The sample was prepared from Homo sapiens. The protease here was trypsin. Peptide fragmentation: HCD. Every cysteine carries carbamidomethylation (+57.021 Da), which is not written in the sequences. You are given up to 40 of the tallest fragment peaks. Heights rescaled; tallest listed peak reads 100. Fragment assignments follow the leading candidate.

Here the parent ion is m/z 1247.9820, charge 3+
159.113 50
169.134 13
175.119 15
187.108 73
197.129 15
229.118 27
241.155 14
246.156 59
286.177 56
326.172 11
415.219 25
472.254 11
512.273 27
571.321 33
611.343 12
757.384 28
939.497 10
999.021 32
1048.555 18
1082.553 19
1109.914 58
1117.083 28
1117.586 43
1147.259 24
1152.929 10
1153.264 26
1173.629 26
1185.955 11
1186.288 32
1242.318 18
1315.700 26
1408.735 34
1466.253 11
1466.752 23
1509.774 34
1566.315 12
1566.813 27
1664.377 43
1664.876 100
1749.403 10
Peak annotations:
159.113 a2+
169.134 int. PV-CO
175.119 y1+
187.108 b2+
197.129 int. PV
229.118 int. VE
246.156 y2+
286.177 b3+
326.172 int. VEP
415.219 b4+
472.254 y4+
512.273 b5+
571.321 y5+
611.343 b6+
757.384 y7+
999.021 y18++
1048.555 y19++
1082.553 y10+
1117.083 y20++
1117.586 y20++ isotope
1152.929 y30+++
1153.264 y30+++ isotope
1173.629 y21++
1185.955 y31+++
1186.288 y31+++ isotope
1242.318 parent-NH3+++
1315.700 y23++
1408.735 y24++
1466.253 y25++
1466.752 y25++ isotope
1509.774 b13+
1566.315 y27++
1566.813 y27++ isotope
1664.377 y29++
1664.876 y29++ isotope
First choice: SVVEPVLSDWHFLHVGTMAWVRIPVEGEVPEAR (99%)
Precursor mass error: +2.8 ppm
Bond coverage: 18 of 32
Protein match: tRNA wybutosine-synthesizing protein 4 (LCMT2, O60294)
Position in protein: 502-534
Observed mass: 3740.924 Da